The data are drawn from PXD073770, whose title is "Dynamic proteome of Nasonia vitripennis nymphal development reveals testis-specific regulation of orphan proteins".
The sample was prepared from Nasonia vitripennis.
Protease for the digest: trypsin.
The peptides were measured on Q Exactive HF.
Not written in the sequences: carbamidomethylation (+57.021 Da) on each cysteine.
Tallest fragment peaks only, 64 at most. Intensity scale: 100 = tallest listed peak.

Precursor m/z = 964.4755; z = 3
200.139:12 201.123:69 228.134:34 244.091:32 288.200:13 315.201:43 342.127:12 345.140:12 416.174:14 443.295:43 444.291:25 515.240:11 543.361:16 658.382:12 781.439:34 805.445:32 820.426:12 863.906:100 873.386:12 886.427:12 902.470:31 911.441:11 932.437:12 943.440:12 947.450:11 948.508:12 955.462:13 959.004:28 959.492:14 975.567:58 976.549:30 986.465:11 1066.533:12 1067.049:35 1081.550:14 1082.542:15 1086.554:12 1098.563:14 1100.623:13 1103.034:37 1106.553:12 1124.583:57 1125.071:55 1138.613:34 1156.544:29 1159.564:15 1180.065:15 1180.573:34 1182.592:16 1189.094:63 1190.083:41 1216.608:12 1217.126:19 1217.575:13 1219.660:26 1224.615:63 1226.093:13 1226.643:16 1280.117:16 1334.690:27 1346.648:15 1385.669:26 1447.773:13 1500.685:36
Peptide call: VTDQAEDSELNELLDSALKDFDKPAK (high, 99%)
PTMs: none
Elemental formula: C124H199N31O48
Precursor error: -1.3 ppm
Share of listed intensity explained: 39%
Cleavages seen: 14 of 25
Source protein: Peroxin-19 (100122352, A0A7M7GCY9)
Protein's organism: Nasonia vitripennis
Measured neutral mass: 2890.405 Da
Order taken from the database: V1-T2, D3-Q4, S8-E9, N11-L13, S16-L18, D20-D22, P24-K26
Peak annotations: 200.139 [y2-18], 201.123 [b2], 315.201 [y3], 345.140 [internal-TDQ], 416.174 [internal-TDQA], 443.295 [y4], 515.240 [b5], 820.426 [y7], 902.470 [y16^2], 948.508 [y8], 959.004 [y17^2], 1067.049 [y19^2], 1124.583 [y20^2], 1180.065 [y21-18^2], 1180.573 [y21-17^2], 1189.094 [y21^2], 1219.660 [y11], 1224.615 [y22^2], 1280.117 [b23-18^2], 1334.690 [y12], 1447.773 [y13]